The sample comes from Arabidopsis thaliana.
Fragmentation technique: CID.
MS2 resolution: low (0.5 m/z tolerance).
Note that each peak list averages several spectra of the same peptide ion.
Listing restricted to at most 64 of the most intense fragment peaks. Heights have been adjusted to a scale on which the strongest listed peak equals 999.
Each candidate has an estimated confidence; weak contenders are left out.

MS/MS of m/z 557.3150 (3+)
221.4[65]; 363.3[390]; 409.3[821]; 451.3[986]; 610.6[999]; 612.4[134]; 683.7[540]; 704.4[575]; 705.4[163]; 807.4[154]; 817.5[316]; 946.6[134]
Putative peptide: (itraq8)-VWNLQNC(cam)K(itraq8)
ID confidence: almost certain, 99%
Not ruled out: nothing close
Modifications: an iTRAQ 8-plex tag on the N-terminus, carbamidomethylation on C7 and an iTRAQ 8-plex tag on K8
Explained intensity: 81%
Backbone bonds with an ion: 4 of 7
Order not fixed by the main ion series: V1-N3, N6-C7
Fragment ions: y1 +K(itraq8) = 451.3, y3 2+ +NC(cam) = 363.3, b3 +(itraq8)-VWN = 704.4, b4 +L = 817.5, b4 2+ = 409.3, b7 2+ +QNC(cam) = 610.6, b3 isotope = 705.4